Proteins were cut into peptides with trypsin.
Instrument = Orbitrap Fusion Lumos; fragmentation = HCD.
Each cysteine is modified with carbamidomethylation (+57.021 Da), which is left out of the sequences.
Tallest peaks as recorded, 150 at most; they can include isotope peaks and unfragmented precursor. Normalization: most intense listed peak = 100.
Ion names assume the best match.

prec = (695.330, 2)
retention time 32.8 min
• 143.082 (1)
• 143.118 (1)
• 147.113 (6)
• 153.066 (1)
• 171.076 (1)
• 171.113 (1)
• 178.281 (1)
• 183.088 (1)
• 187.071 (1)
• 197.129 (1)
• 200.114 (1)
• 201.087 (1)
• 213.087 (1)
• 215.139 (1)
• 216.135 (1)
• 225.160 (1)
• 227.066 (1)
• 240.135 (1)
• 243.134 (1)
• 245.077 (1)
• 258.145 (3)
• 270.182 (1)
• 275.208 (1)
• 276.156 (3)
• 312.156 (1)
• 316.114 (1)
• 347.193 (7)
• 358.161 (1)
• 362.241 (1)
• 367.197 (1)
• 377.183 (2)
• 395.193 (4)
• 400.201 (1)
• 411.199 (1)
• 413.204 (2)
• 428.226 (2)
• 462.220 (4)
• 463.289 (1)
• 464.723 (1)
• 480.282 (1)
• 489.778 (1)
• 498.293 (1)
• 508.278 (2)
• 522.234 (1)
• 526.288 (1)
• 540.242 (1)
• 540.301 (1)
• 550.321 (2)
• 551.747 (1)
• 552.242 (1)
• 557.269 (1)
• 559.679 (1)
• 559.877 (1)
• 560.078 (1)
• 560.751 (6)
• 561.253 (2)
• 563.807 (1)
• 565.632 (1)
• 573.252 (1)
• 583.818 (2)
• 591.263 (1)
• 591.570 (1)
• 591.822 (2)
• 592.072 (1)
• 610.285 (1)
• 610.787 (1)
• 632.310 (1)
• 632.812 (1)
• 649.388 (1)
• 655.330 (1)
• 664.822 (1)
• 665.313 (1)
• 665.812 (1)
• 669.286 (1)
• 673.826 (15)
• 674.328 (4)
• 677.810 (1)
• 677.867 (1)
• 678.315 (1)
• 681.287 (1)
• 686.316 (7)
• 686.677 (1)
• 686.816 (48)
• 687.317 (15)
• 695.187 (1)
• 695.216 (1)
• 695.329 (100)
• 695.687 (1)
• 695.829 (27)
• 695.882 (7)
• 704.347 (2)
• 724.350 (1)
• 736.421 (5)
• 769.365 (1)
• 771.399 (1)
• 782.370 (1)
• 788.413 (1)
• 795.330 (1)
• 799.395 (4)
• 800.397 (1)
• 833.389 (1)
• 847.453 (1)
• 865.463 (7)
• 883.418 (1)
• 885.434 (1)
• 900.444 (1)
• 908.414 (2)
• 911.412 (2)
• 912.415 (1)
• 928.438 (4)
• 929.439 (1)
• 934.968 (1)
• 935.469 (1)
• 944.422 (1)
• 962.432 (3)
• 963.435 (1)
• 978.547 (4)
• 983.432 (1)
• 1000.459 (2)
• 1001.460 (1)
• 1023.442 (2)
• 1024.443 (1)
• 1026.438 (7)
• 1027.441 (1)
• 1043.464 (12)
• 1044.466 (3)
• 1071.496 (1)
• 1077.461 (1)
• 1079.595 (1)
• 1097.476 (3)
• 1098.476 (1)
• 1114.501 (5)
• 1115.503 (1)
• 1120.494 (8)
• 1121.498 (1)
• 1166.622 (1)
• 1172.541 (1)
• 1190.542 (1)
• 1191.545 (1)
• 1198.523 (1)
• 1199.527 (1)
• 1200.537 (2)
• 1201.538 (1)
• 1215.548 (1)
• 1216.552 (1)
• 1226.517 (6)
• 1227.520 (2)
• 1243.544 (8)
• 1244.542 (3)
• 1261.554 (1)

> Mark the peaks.
147.11 is y1 +K | 276.16 is y2 +E | 347.19 is y3 +A | 462.22 is y4 +D | 591.26 is y5 +E | 704.35 is y6 +L | 833.39 is y7 +E | 962.43 is y8 +E | 1077.46 is y9 +D | 1190.54 is y10 +L | 200.11 is b1 +[+43.0058]-R | 428.23 is b3 +LD | 557.27 is b4 +E | 686.32 is b5 +E | 799.40 is b6 +L | 400.20 is b6^2+ | 928.44 is b7 +E | 464.72 is b7^2+ | 1043.46 is b8 +D | 522.23 is b8^2+ | 1114.50 is b9 +A | 1243.54 is b10 +E | 258.15 is y2-18 | 573.25 is y5-18 | 944.42 is y8-18 | 1172.54 is y10-18 | 411.20 is b3-17 | 540.24 is b4-17 | 669.29 is b5-17 | 782.37 is b6-17 | 911.41 is b7-17 | 1026.44 is b8-17 | 1097.48 is b9-17 | 1226.52 is b10-17 | 771.40 is a6 | 900.44 is a7 | 1215.55 is a10 | 686.82 is p-17^2+ | 695.33 is p^2+ | 187.07 is int(DA) | 201.09 is int(AE) | 215.14 is int(EL-28) | 227.07 is int(DE-18) | 243.13 is int(EL) | 245.08 is int(DE) | 316.11 is int(EDA) | 358.16 is int(LDE) | 687.32 is p-17^2+ isotope | 695.83 is p^2+ isotope | 800.40 is b6 isotope | 912.42 is b7-17 isotope | 929.44 is b7 isotope | 963.44 is y8 isotope | 1027.44 is b8-17 isotope | 1044.47 is b8 isotope | 1098.48 is b9-17 isotope | 1115.50 is b9 isotope | 1191.55 is y10 isotope | 1216.55 is a10 isotope | 1227.52 is b10-17 isotope | 1244.54 is b10 isotope

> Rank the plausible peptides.
[+43.0058]-RLDEELEDAEK
ID confidence: good, 90%
Other possibilities: none

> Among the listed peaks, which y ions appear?
y1, y2, y3, y4, y5, y6, y7, y8, y9 and y10.